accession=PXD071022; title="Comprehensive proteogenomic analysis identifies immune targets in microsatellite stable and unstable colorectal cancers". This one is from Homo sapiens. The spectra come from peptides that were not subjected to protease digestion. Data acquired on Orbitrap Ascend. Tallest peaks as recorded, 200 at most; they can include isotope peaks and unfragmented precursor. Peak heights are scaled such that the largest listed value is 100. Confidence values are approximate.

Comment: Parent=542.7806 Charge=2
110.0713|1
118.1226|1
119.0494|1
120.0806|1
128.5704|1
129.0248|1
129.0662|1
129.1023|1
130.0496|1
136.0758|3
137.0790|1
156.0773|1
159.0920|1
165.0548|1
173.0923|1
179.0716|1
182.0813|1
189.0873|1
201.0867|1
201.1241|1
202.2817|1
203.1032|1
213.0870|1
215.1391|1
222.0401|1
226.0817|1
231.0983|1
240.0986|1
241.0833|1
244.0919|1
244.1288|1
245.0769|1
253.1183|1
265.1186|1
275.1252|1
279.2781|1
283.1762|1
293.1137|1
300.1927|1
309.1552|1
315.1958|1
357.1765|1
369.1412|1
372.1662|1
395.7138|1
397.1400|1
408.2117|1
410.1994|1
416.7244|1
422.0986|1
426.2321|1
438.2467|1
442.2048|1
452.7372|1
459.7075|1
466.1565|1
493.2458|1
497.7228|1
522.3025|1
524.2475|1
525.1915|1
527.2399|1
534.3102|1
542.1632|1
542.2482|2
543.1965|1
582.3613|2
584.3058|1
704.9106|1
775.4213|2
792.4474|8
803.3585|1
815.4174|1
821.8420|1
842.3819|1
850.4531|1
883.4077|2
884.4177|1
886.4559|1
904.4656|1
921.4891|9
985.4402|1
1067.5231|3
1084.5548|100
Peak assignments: Imm-Y = 136.0758 | Imm-Y isotope = 137.0790 | y1 = 182.0813 | y2 = 253.1183 | a2 = 265.1186 | b2 = 293.1137 | b6-17^2 = 408.2117 | b6^2 = 416.7244 | y7-17^2 = 452.7372 | y4 = 522.3025 | y6-17 = 775.4213 | y6 = 792.4474 | b6-17 = 815.4174 | b7-17 = 886.4559 | y7-17 = 904.4656 | y7 = 921.4891 | precursor = 1084.5548
ID: YENRIRAY (high)
Modifications: none | Calculated mass: 1083.5461 Da | Explained intensity: 78% | Bond coverage: 5 of 7 | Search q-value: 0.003 | Order not fixed by the main ion series: N3-R4, I5-R6